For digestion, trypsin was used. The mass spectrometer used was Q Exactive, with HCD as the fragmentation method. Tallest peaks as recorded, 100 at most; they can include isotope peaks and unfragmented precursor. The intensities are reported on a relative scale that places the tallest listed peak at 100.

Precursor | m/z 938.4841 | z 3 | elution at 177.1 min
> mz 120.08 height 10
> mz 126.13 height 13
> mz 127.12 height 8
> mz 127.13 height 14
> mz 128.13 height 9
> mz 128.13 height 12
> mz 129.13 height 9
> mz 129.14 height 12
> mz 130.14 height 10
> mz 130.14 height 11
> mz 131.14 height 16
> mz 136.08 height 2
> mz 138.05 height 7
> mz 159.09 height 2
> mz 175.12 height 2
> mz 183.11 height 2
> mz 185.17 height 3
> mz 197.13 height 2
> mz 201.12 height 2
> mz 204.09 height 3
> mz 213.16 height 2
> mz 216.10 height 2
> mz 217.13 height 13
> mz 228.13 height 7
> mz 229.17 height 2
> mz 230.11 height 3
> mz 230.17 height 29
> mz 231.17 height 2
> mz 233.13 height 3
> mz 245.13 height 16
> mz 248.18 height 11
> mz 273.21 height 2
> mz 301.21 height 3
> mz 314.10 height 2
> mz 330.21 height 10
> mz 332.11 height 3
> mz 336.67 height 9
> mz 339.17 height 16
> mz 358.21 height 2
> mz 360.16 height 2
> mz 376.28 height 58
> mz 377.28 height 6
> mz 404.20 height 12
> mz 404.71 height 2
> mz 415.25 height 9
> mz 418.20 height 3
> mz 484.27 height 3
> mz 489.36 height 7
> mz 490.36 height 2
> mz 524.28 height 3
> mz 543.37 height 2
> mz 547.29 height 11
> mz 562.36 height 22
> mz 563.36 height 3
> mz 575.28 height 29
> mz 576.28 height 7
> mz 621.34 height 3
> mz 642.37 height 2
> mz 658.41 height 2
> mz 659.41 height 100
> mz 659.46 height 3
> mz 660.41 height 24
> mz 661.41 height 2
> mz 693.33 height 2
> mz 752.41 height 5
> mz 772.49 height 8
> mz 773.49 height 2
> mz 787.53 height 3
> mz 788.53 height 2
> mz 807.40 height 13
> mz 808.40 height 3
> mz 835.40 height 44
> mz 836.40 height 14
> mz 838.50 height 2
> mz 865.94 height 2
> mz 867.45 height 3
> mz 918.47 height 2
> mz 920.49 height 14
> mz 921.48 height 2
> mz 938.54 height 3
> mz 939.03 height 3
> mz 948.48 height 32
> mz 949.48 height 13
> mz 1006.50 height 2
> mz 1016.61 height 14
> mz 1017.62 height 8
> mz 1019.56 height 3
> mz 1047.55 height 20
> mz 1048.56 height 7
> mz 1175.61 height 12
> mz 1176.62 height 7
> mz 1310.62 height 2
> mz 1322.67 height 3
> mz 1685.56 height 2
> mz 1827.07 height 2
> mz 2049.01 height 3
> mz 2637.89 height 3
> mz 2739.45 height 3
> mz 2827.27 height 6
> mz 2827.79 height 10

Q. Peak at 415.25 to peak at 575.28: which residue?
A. It works out to 160.03, which fits cysteine (C) with carbamidomethylation (residue mass 160.03).

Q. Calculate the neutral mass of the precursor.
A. With 1.00728 as the proton mass, (m/z − 1.00728) × 3 = 2812.430 Da.

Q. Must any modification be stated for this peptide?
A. Yes: a TMT 6/10/11-plex tag on the N-terminus, carbamidomethylation on C3 and a TMT 6/10/11-plex tag on K20.

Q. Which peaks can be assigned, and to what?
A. 376.28 y1 +K(+229.16); 562.36 y2 +W; 659.41 y3 +P; 330.21 y3(2+); 772.49 y4 +L; 1016.61 y6 +PF; 301.21 b1 +(+229.16)-A; 415.25 b2 +N; 575.28 b3 +C(+57.02); 835.40 b5 +PY; 948.48 b6 +I; 1047.55 b7 +V; 1175.61 b8 +Q; 1322.67 b9 +F; 273.21 a1; 547.29 a3; 807.40 a5; 920.49 a6; 1019.56 a7; 185.17 internal IV-28; 213.16 internal IV; 217.13 internal PF-28; 228.13 internal VQ; 245.13 internal PF; 314.10 internal TDD-18; 332.11 internal TDD; 358.21 internal PFL; 360.16 internal DPF; 120.08 F immonium; 136.08 Y immonium; 159.09 W immonium; 230.17 tag ion; 126.13 reporter; 127.12 reporter; 127.13 reporter; 128.13 reporter; 128.13 reporter; 129.13 reporter; 129.14 reporter; 130.14 reporter; 130.14 reporter; 131.14 reporter; 231.17 tag ion M+1; 377.28 y1 M+1; 563.36 y2 M+1; 576.28 b3 M+1; 660.41 y3 M+1; 661.41 y3 M+2; 773.49 y4 M+1; 808.40 a5 M+1; 836.40 b5 M+1; 921.48 a6 M+1; 949.48 b6 M+1; 1017.62 y6 M+1; 1048.56 b7 M+1; 1176.62 b8 M+1

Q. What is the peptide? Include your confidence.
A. (+229.16)-ANC(+57.02)PYIVQFGSTDDPFLPWK(+229.16)
Certainty: 99%

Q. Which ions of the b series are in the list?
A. b1, b2, b3, b5, b6, b7, b8 and b9.

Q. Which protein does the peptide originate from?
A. Serine hydrolase RBBP9 (RBBP9, O75884), residues 125 to 144.

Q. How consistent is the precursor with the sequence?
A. Calculation gives m/z 938.4839, hence an error of +0.2 ppm.